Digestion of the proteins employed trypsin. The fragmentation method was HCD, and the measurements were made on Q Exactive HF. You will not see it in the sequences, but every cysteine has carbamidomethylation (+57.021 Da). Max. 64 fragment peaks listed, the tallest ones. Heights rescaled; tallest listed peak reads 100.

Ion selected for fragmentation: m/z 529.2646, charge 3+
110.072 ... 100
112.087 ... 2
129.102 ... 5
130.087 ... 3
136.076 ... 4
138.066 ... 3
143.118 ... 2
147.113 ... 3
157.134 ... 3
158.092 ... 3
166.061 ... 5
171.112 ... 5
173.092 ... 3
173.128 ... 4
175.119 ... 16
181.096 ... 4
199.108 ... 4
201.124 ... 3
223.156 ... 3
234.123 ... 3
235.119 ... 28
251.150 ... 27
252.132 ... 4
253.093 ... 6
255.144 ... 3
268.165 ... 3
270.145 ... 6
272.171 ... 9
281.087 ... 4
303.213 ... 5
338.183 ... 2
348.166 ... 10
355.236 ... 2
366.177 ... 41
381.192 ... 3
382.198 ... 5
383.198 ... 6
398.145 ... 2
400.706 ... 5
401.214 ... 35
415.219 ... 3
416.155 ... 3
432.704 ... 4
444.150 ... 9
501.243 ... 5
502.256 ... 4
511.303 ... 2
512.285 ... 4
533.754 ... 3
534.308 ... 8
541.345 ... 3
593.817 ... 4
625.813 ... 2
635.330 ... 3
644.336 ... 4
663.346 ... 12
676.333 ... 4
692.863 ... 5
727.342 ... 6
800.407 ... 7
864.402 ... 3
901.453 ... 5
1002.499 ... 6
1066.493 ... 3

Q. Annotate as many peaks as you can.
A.
| m/z | ion |
|---|---|
| 110.07 | imm H |
| 235.12 | b2 |
| 175.12 | y1 |
| 663.35 | y5-CH4SO |
| 800.41 | y6-CH4SO |
| 1002.50 | y8-CH4SO |
| 270.15 | internal PTA |
| 727.34 | y5 |
| 901.45 | y7-CH4SO |
| 400.71 | y6-CH4SO++ |
| 136.08 | imm Y |
| 644.34 | y11-CH4SO++ |
| 676.33 | y11++ |
| 252.13 | internal PTA-H2O |
| 593.82 | y10-CH4SO++ |
| 432.70 | y6++ |
| 864.40 | y6 |
| 1066.49 | y8 |
| 533.75 | y8++ |
| 158.09 | y1-NH3 |
| 338.18 | y2 |
| 625.81 | y10++ |
| 112.09 | imm R-NH3 |

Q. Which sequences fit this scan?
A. HPTALTTHEM[Oxidation]LYR
Confidence: almost certain, 99%

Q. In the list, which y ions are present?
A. y1, y2, y5, y6, y8, y10 and y11.